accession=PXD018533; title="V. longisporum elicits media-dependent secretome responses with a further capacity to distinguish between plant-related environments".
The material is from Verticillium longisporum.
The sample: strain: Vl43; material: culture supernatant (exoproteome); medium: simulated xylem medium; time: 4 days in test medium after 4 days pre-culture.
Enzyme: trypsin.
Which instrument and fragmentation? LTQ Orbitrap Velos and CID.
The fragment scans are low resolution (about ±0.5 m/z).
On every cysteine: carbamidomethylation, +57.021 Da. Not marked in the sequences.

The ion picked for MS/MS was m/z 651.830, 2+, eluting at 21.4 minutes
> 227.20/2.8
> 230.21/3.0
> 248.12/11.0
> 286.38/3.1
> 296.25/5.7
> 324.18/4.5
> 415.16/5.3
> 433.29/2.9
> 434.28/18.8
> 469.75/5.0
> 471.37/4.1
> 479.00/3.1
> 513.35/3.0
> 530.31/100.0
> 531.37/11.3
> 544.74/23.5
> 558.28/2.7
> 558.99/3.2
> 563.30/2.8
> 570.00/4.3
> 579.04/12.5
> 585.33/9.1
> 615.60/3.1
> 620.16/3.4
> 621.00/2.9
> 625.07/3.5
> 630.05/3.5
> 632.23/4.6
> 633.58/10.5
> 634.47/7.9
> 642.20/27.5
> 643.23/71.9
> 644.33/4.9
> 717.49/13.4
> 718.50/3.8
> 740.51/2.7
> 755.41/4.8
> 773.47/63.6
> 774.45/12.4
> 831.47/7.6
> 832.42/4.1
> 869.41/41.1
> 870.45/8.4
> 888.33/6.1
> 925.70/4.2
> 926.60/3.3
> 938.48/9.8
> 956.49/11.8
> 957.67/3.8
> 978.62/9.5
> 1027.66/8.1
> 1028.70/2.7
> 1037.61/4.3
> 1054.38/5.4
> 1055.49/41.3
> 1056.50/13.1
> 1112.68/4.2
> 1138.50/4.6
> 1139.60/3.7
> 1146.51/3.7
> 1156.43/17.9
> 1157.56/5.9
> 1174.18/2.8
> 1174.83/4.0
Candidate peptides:
- REEDLPESVTK 0.99
Modified residues: none
Theoretical neutral mass: 1301.6463 Da
Bonds covered: 8 of 10
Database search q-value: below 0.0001
Neutral mass: 1301.645 Da
Fragment ions:
230.21,y2-H2O
248.12,y2
415.16,b3
434.28,y4
513.35,b4-NH3
530.31,b4
531.37,b4 isotope
563.30,y5
579.04,b10++
740.51,b6
755.41,y7-H2O
773.47,y7
774.45,y7 isotope
869.41,b7
870.45,b7 isotope
888.33,y8
938.48,b8-H2O
956.49,b8
957.67,b8 isotope
1037.61,b9-H2O
1055.49,b9
1056.50,b9 isotope
1138.50,b10-H2O
1146.51,y10
1156.43,b10
1157.56,b10 isotope